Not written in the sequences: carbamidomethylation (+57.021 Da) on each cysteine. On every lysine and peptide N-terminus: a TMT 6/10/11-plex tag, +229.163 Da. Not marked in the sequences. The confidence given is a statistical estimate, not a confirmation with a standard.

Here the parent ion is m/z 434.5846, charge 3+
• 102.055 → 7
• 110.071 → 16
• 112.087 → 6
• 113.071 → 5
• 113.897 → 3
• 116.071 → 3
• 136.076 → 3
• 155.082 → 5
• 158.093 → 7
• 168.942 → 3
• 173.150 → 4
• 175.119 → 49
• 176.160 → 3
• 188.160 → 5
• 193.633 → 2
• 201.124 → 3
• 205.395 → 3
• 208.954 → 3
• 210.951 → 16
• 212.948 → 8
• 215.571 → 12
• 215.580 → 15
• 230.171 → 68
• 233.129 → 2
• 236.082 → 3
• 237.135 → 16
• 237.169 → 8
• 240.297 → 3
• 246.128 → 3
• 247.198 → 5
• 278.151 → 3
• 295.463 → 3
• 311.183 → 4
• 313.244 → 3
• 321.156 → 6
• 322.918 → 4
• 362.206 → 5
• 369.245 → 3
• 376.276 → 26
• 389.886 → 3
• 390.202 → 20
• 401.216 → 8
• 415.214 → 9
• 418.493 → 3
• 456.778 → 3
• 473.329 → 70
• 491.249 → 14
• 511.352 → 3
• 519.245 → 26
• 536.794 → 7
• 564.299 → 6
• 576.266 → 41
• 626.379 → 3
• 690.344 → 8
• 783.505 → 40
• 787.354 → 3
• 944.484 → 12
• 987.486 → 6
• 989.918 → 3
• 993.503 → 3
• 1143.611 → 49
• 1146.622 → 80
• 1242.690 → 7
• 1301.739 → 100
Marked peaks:
y1: 376.276
y2: 473.329
y2 2+: 237.169
y5: 783.505
y6 2+: 456.778
b1: 390.202
b2: 519.245
b3: 576.266
b5 2+: 415.214
a1: 362.206
a2: 491.249
precursor: 1301.739
internal GPR: 311.183
Imm-E: 102.055
Imm-R-NH3: 112.087
cleaved tag: 230.171
Proposed sequence: CEGPRPK (95%)
Molecular formula: C50[13C]8H98N14[15N]2O15S
Share of listed intensity explained: 51%
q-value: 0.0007
Precursor neutral mass: 1300.732 Da
Order not fixed by the main ion series: P4-R5

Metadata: Organism of origin: Homo sapiens. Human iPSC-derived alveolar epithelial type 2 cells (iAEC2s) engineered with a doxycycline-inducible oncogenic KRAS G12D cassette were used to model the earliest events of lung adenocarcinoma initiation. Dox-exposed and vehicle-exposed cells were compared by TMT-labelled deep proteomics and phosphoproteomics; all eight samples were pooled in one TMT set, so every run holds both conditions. The sample: strain: iPSC line with NKX2-1 GFP and SFTPC tdTomato reporters; material: iPSC-derived alveolar epithelial type 2 cells; genotype: doxycycline-inducible KRAS G12D in AAVS1; extract: whole proteome; tmt mix: doxycycline vs vehicle. Digestion protease: trypsin. Acquisition was done on Q Exactive HF-X. Fragments with a clear isotope pattern were recalculated as singly charged ions.